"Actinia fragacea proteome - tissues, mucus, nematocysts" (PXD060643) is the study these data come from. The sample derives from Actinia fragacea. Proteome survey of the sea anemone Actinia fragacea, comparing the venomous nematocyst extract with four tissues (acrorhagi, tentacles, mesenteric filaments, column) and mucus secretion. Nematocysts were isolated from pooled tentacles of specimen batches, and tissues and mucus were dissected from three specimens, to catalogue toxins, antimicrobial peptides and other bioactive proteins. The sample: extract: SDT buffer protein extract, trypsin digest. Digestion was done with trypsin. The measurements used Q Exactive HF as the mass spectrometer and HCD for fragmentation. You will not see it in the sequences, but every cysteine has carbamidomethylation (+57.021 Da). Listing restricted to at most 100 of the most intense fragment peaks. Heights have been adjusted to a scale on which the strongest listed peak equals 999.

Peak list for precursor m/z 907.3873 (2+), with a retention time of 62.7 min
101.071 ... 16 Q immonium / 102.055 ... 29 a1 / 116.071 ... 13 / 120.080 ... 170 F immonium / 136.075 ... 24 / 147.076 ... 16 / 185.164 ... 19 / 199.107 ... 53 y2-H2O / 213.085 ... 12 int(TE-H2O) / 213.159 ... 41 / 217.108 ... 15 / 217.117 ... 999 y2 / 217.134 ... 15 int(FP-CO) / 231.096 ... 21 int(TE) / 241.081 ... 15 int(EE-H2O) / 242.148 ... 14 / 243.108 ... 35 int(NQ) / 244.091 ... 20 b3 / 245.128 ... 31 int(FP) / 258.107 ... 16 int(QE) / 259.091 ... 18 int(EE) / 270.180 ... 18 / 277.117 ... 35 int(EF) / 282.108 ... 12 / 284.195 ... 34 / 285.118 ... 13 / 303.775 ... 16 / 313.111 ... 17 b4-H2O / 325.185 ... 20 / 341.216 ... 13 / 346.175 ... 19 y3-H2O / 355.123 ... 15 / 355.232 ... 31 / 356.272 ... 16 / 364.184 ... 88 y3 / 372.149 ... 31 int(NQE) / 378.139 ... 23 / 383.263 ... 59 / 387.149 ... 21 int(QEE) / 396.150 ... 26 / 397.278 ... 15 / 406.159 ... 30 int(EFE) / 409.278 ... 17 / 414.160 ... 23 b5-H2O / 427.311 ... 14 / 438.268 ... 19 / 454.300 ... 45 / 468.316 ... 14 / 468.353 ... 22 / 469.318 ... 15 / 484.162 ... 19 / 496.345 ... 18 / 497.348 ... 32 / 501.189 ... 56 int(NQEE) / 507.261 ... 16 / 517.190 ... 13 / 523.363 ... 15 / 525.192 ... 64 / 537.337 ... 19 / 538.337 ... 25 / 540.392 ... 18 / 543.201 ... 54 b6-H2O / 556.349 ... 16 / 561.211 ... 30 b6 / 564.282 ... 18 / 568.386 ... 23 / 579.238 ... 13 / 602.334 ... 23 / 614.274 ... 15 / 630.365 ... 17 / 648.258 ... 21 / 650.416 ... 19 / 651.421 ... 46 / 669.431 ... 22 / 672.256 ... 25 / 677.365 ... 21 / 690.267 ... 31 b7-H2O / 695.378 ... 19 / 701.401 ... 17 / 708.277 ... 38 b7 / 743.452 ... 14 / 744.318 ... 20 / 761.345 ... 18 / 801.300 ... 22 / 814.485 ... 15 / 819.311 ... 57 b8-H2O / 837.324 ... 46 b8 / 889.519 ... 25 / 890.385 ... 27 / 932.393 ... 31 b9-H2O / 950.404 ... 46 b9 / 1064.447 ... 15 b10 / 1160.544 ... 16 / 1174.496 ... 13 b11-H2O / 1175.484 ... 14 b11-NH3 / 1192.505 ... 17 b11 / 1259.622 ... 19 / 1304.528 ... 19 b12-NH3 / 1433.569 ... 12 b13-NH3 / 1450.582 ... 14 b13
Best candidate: EGGSTEFEINQEEFPT [0.99]
Monoisotopic mass: 1812.7690 Da
Precursor mass error: -4.9 ppm
Bond coverage: 9 of 15
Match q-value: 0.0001